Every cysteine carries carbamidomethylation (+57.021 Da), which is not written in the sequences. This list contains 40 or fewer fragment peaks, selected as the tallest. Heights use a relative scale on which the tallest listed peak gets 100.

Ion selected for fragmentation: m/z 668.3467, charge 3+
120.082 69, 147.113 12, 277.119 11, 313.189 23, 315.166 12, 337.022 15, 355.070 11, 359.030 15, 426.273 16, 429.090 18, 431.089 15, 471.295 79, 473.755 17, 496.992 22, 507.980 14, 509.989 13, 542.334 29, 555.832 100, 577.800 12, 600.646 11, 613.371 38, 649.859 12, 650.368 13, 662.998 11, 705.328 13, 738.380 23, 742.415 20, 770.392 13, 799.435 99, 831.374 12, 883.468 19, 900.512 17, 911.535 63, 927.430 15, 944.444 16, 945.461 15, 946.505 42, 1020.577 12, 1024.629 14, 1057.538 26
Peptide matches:
1) SSPTFNAPAALFGEAAPQVK [90%]
PTMs: none; Chemical formula: C91H139N23O28; Calculated mass: 2002.0160 Da; Mass error: +1.1 ppm; Intensity explained: 49%; Protein's organism: Homo sapiens; Order not fixed by the main ion series: S1-A7, P8-A10, P17-V19
What each peak is:
120.082	imm. F
147.113	y1
471.295	y4
473.755	y9++
542.334	y5
613.371	y6
649.859	y13++
705.328	b7
742.415	y7
799.435	y8
927.430	b10-NH3
944.444	b10
946.505	y9
1057.538	b11

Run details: Organism: Homo sapiens. Peptide fragmentation: HCD.